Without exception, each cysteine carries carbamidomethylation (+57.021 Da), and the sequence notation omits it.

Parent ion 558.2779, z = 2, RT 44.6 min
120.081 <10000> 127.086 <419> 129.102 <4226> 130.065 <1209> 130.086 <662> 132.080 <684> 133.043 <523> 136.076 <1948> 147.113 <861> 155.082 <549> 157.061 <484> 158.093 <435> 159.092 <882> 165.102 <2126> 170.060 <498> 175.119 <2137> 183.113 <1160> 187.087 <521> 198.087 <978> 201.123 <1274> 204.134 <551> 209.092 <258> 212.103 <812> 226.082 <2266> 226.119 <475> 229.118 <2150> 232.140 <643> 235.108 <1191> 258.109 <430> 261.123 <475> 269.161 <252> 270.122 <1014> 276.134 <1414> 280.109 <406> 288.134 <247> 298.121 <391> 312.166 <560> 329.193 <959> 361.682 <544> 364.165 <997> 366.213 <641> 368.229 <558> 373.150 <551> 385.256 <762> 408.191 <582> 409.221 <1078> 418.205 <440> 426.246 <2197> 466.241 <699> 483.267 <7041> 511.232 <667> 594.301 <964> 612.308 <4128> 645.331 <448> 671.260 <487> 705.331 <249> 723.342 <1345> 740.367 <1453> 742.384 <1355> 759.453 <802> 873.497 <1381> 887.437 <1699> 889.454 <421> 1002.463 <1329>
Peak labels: 120.08 [Imm-F] | 127.09 [int GP-CO] | 155.08 [int GP] | 158.09 [y1-NH3] | 175.12 [y1] | 201.12 [a2] | 229.12 [b2] | 232.14 [y2] | 258.11 [int QE] | 276.13 [int FQ] | 312.17 [y3-NH3] | 329.19 [y3] | 361.68 [y7-H2O 2+] | 409.22 [y4-NH3] | 426.25 [y4] | 466.24 [y5-NH3] | 483.27 [y5] | 594.30 [y6-H2O] | 612.31 [y6] | 723.34 [y7-NH3] | 740.37 [y7] | 887.44 [y8] | 1002.46 [y9]
First choice: LDFQEGPPGR (confidence 99%)
Molecular formula: C49H74N14O16 | Calculated mass: 1114.5407 Da | Bonds covered: 9 of 9 | Order not shown by the fragments: none

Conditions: The protein sample was treated with trypsin for digestion. Spectra were acquired on Q Exactive.